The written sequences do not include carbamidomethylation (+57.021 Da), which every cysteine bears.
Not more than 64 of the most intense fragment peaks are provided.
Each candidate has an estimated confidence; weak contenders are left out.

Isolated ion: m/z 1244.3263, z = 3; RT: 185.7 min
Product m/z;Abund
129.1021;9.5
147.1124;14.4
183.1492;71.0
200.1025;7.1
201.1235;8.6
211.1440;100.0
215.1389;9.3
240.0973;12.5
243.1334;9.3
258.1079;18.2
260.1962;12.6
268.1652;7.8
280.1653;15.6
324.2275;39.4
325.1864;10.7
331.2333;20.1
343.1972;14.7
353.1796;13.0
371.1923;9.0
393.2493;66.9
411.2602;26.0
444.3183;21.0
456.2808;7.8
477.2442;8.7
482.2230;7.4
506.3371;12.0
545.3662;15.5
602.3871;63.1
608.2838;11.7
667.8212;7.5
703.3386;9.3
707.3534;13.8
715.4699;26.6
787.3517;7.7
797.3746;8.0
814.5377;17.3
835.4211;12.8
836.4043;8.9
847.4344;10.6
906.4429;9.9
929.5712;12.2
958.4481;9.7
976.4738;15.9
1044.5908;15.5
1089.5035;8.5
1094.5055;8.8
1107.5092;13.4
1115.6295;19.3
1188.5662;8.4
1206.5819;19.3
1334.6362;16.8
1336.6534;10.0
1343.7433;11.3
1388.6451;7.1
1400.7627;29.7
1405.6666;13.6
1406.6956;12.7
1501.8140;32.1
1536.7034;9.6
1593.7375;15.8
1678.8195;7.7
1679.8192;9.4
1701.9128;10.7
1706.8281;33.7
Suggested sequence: EQIEPLHEMVQAMGLPLLSITGVEADDVIGTLALK
ID confidence: 0.99
Other contenders: -
PTMs: none | Molecular formula: C165H276N40O53S2 | Monoisotopic mass: 3729.9573 Da | Order taken from the database: E1-Q2, E4-H7, P16-L18, S19-I20, V23-E24
Labelled peaks: y1-H2O = 129.1021, y1 = 147.1124, int(PL-CO) = 183.1492, int(QA) = 200.1025, int(LS) = 201.1235, int(PL) = 211.1440, int(IT) = 215.1389, b2-H2O = 240.0973, int(IE) = 243.1334, b2 = 258.1079, y2 = 260.1962, int(GLP) = 268.1652, int(LPL) = 324.2275, y3 = 331.2333, a3 = 343.1972, b3-H2O = 353.1796, b3 = 371.1923, int(PLLS) = 411.2602, y4 = 444.3183, y9-H2O++ = 456.2808, int(EPLH) = 477.2442, b4-H2O = 482.2230, y5 = 545.3662, y6 = 602.3871, int(PLHEM) = 608.2838, b11++ = 667.8212, b12++ = 703.3386, int(PLHEMV) = 707.3534, y7 = 715.4699, b14++ = 797.3746, y8 = 814.5377, b7 = 847.4344, y9 = 929.5712, b8 = 976.4738, y10 = 1044.5908, b9-H2O = 1089.5035, b9 = 1107.5092, y11 = 1115.6295, b10-H2O = 1188.5662, b10 = 1206.5819, b11 = 1334.6362, y13 = 1343.7433, b12-NH3 = 1388.6451, y14 = 1400.7627, b12 = 1405.6666, y15 = 1501.8140, b13 = 1536.7034, b14 = 1593.7375, a15 = 1678.8195, a15 isotope = 1679.8192, y17 = 1701.9128, b15 = 1706.8281

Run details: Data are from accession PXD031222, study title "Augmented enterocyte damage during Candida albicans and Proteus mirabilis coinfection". Species listed for the study: Candida albicans and Proteus mirabilis HI4320. Sample details: strain: HI4320; medium: KBM cell culture medium; treatment: none (unconditioned medium); time: 5 h. The peptides result from digestion with trypsin. Spectra from Q Exactive HF.